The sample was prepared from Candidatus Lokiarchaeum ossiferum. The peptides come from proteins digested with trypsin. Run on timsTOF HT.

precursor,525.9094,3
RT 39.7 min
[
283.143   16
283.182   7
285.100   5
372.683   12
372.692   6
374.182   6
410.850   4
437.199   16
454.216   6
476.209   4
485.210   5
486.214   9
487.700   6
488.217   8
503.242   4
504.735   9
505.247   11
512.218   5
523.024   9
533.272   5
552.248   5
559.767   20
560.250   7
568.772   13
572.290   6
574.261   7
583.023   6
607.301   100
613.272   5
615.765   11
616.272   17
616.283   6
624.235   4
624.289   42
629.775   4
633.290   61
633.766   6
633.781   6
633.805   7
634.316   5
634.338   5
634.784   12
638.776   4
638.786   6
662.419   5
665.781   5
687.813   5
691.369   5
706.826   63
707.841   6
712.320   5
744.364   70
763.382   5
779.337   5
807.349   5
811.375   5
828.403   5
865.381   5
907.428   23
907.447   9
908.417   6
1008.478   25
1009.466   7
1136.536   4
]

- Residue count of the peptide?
  12 amino acid residues.

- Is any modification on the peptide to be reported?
  No, none to report.

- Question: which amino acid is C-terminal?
  Residue: arginine (R).

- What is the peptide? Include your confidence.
  YFEQTYHGLMMR [0.99]

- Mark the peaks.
  607.301 y5, 744.364 y6, 706.826 y11++, 633.290 y10++, 624.289 y10-H2O++, 1008.478 y8, 907.428 y7, 559.767 y9-H2O++, 283.143 a2, 437.199 y3, 568.772 y9++, 372.683 y6++, 504.735 y8++, 560.250 y9-NH3++, 454.216 y7++, 485.210 b7++, 476.209 b7-H2O++, 1136.536 y9

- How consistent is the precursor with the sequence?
  Error in ppm: +3.4 (calculated m/z 525.9076).